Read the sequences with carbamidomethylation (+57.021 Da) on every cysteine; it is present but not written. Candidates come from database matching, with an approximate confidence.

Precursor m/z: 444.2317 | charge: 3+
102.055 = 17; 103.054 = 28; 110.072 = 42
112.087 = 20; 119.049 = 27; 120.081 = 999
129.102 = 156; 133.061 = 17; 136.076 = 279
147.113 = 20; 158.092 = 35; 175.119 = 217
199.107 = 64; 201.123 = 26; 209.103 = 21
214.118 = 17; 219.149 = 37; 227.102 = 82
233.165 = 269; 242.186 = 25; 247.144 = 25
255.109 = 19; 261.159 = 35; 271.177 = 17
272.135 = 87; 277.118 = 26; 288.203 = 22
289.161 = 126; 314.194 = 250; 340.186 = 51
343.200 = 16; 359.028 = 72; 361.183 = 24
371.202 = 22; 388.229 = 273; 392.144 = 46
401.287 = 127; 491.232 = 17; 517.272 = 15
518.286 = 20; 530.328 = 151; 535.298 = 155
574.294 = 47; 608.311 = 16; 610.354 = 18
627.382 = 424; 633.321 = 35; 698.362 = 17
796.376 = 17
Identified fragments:
mz,ion
175.119,y(1)
289.161,y(2)
388.229,y(3)
535.298,y(4)
698.362,y(5)
242.186,b(2)
633.321,b(5)
158.092,y(1)-17
272.135,y(2)-17
371.202,y(3)-17
214.118,int. VN
219.149,int. FV-28
247.144,int. FV
277.118,int. FE
392.144,int. FED
102.055,imm(E)
112.087,imm(R-17)
120.081,imm(F)
136.076,imm(Y)
Proposed peptide: LKFEDYFVNR
Posterior probability: 99%
Other contenders: none
Modified residues: none | Chemical formula: C63H91N15O17 | Share of listed intensity explained: 54% | Order taken from the database: L1-K2, F3-D5

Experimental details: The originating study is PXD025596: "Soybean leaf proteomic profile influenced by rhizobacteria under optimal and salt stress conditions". The sample originates from Glycine max. Digested with trypsin. Run on Q Exactive HF.